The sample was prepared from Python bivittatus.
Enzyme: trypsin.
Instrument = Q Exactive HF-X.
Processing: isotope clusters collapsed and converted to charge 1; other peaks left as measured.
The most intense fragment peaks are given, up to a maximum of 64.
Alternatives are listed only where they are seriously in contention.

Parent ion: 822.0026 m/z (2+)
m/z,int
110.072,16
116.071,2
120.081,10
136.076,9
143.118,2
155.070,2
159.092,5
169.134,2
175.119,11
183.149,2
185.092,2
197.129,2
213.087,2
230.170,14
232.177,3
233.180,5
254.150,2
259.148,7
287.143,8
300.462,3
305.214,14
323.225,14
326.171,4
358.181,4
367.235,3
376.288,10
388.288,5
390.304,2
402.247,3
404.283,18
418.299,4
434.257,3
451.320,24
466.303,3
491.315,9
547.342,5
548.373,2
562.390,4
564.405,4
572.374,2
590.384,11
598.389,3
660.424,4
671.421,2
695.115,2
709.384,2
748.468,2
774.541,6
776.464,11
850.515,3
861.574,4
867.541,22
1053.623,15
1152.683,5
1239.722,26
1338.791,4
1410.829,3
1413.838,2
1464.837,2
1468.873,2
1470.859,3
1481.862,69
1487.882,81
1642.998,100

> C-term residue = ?
The residue is arginine (R).

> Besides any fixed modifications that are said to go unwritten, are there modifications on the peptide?
Yes; a TMTpro tag on the N-terminus.

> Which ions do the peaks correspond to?
precursor 1643.00, y12 1239.72, y9 867.54, b1 404.28, y10 1053.62, whole tag 305.21, y1 175.12, b4 776.46, b3 590.38, a1 376.29, b2 491.32, y11 1152.68, imm. W 159.09, a3 562.39, y4 402.25, int PVGL 367.24, int PVGLV 466.30, y9-NH3 850.52, b3-H2O 572.37, a4 748.47, y7 671.42, int PVG 254.15

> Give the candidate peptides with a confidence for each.
1. (+304.21)-VSVWPVGLVGGLR, probability 99%